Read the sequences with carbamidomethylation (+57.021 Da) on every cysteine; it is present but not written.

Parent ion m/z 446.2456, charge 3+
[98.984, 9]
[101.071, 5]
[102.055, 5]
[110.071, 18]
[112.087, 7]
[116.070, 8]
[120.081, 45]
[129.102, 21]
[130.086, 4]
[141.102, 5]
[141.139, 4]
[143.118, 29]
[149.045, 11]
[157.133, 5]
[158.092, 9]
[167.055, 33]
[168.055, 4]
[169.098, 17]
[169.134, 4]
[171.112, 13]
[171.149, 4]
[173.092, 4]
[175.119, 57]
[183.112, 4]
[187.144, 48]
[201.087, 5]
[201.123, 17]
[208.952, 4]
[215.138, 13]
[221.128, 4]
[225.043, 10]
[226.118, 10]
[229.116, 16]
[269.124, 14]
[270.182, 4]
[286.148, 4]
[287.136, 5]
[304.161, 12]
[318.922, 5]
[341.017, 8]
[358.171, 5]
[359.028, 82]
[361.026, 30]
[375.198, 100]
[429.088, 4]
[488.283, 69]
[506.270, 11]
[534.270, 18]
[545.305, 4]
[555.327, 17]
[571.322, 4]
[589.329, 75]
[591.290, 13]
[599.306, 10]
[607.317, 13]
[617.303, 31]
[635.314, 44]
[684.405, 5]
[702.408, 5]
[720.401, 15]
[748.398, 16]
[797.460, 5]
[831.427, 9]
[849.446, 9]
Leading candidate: ERTFTLTLAER
Reliability: 99%
Modifications: none | Formula: C58H97N17O19 | Calculated monoisotopic mass: 1335.7147 Da | Mass error: +0.2 ppm | Observed mass: 1335.715 Da | Residues whose order the peaks leave open: E1-R2, T3-F4
Annotated peaks: 175.119 = y1+ +R | 304.161 = y2+ +E | 375.198 = y3+ +A | 488.283 = y4+ +L | 589.329 = y5+ +T | 702.408 = y6+ +L | 286.148 = b2+ +ER | 534.270 = b4+ +TF | 635.314 = b5+ +T | 748.398 = b6+ +L | 849.446 = b7+ +T | 158.092 = y1-NH3+ | 287.136 = y2-NH3+ | 358.171 = y3-NH3+ | 571.322 = y5-H2O+ | 684.405 = y6-H2O+ | 269.124 = b2-NH3+ | 617.303 = b5-H2O+ | 831.427 = b7-H2O+ | 102.055 = a1+ | 506.270 = a4+ | 607.317 = a5+ | 720.401 = a6+ | 173.092 = int. AE-CO | 187.144 = int. TL-CO | 201.087 = int. AE | 215.138 = int. TL | 112.087 = Imm-R-NH3 | 120.081 = Imm-F

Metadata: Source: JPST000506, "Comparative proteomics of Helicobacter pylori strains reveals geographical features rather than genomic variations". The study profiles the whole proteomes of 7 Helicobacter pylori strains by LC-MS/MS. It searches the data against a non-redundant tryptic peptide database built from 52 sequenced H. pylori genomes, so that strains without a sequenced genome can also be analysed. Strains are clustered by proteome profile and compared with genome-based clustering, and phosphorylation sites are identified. Recorded for this sample: organism: Helicobacter pylori. The protease here was trypsin.